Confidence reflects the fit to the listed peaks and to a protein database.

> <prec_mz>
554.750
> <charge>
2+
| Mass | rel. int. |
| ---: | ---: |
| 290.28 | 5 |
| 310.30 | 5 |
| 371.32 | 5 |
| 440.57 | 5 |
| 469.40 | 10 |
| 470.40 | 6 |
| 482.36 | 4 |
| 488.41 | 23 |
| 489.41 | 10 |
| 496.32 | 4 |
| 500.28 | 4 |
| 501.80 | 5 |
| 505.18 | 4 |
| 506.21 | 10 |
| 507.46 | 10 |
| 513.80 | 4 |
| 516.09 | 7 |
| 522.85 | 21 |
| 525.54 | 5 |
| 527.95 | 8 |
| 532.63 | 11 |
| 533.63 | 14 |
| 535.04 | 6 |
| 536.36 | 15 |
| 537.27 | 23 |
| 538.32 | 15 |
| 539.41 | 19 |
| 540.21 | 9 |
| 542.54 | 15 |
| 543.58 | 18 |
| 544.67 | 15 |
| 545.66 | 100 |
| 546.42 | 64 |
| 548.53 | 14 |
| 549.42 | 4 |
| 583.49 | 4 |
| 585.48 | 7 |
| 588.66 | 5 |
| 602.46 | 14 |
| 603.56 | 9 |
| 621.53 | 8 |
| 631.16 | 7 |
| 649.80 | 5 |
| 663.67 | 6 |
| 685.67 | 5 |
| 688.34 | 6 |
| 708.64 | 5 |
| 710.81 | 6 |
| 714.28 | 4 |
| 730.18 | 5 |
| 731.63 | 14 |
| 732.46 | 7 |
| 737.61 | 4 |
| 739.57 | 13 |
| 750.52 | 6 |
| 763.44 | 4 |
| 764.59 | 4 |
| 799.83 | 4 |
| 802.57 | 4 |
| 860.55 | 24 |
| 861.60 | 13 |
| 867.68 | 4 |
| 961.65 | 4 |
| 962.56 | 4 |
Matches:
1. FTEENPTDR: high, 99%
Mods: none; Chemical formula: C46H69N13O19; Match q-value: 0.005; Order not fixed by the main ion series: P6-T7, D8-R9
Marked peaks: 290.28 is y_2, 488.41 is y_4, 489.41 is y_4 iso1, 507.46 is b_4, 545.66 is prec-H2O++, 585.48 is y_5-NH3, 602.46 is y_5, 621.53 is b_5, 731.63 is y_6, 732.46 is y_6 iso1, 802.57 is b_7-NH3, 860.55 is y_7, 861.60 is y_7 iso1, 961.65 is y_8

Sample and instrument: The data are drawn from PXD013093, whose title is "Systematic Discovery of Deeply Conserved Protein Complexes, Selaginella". Organism(s): Selaginella moellendorffii. Recorded for this sample: run type: fraction series; material: green tissue; extract: native protein extract, size exclusion chromatography; fraction: SEC fraction 06. Digestion of the proteins employed trypsin. Which instrument? Orbitrap Fusion Lumos. Fragments were measured at unit resolution, so match them within 0.5 m/z.